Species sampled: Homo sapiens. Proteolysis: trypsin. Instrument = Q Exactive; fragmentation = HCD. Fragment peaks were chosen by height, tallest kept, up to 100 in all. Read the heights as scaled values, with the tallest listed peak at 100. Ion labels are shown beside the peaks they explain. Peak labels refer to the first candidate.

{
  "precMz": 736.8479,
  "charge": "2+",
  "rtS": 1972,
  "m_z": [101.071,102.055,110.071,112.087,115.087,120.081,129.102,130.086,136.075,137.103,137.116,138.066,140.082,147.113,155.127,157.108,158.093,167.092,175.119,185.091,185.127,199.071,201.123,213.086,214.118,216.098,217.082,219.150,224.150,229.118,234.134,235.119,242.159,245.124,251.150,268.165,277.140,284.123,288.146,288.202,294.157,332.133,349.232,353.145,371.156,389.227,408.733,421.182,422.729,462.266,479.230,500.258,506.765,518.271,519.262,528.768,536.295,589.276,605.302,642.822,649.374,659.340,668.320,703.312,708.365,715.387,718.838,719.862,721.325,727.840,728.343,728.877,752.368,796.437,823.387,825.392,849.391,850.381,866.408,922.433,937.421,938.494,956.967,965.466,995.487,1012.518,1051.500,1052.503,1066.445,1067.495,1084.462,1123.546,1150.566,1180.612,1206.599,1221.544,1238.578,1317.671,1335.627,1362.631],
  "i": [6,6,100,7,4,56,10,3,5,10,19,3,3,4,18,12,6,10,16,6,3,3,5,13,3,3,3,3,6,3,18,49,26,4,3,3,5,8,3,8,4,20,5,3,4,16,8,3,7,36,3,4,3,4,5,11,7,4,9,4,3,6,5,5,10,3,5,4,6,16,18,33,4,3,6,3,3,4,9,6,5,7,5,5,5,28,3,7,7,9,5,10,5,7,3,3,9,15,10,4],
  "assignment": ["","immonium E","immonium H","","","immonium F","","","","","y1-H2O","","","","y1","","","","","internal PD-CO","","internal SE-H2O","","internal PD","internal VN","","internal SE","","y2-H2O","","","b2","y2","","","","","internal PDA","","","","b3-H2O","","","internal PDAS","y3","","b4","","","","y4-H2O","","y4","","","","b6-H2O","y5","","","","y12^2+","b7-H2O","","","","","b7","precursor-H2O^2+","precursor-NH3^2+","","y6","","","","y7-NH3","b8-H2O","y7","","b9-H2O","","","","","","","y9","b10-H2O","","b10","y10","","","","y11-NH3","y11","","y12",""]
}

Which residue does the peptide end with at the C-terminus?
Lysine, symbol K.

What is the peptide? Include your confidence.
1. HPDASVNFSEFSK(+8) | 99%

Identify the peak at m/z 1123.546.
For m/z 1123.546, the assignment is y10: the last 10 residues (ASVNFSEFSK), charge 1+.

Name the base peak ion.
The peak at m/z 110.071 comes from immonium H, that is, the immonium ion of histidine.